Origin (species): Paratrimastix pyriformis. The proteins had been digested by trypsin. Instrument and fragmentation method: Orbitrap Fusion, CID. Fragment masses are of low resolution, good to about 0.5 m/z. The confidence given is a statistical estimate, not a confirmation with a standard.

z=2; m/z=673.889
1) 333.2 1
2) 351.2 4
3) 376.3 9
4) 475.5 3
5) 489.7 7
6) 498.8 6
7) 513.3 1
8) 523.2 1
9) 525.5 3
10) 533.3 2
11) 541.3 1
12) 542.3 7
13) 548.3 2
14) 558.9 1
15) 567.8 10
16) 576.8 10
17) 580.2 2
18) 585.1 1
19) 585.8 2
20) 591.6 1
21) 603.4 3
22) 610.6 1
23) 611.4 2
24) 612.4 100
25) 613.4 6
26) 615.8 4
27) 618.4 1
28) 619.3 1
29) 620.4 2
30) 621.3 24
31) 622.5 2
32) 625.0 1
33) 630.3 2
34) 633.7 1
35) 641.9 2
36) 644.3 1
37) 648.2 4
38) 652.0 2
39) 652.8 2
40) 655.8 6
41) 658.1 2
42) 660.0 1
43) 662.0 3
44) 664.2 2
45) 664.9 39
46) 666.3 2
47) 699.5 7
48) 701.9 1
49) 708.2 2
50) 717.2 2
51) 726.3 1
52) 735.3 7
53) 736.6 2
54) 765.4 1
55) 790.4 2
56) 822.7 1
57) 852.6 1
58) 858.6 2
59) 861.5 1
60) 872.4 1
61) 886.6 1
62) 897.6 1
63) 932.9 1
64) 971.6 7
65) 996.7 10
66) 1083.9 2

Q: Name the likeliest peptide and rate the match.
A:
1. [+229.1629]-VALVSPTVSSAS (prob. 99%)

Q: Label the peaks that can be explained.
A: 351.2 y4 | 533.3 y6-H2O | 612.4 b4 | 613.4 b4 13C | 648.2 y7 | 664.9 parent-H2O^2 | 699.5 b5 | 735.3 y8 | 996.7 b8

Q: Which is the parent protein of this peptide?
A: Highly reducing polyketide synthase sdnO (PAPYR_8743, A0ABQ8UFG9), residues 552 to 563.

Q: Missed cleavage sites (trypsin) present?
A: No.

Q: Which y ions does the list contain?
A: y4, y7 and y8.